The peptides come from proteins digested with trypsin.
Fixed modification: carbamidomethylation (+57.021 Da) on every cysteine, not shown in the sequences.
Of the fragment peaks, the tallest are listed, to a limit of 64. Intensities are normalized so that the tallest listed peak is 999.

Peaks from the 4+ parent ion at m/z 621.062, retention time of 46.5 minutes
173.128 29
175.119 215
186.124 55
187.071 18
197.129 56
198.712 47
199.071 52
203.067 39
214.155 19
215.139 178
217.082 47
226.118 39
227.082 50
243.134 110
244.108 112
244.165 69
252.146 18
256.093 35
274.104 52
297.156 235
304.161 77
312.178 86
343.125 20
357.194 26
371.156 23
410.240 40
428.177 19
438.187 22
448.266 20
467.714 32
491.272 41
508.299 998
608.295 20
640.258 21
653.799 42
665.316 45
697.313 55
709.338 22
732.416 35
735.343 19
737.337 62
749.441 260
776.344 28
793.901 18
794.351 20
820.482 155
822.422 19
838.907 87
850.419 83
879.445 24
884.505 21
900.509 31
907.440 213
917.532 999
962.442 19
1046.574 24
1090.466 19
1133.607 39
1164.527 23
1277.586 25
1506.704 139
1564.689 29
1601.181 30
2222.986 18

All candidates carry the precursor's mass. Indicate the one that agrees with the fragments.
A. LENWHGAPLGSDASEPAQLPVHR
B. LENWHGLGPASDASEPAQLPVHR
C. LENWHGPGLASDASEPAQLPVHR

Select B (LENWHGLGPASDASEPAQLPVHR).

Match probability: 0.99
Peak labels:
917.532	y8+
508.299	y4+
749.441	y6+
297.156	int. PAQ
175.119	y1+
907.440	b8+
215.139	a2+
820.482	y7+
243.134	b2+
312.178	y2+
850.419	b7+
737.337	b6+
197.129	int. PV
199.071	int. SE-H2O
274.104	int. ASD
217.082	int. SE
491.272	y4-NH3+
410.240	int. PAQL
203.067	int. SD
226.118	int. GPA
1133.607	y10+
732.416	y6-NH3+
256.093	int. ASD-H2O
900.509	y8-NH3+
1564.689	b15+
1277.586	b12+
1046.574	y9+
879.445	a8+
371.156	int. PASD
438.187	int. NWH
709.338	a6+
822.422	a7+
187.071	int. DA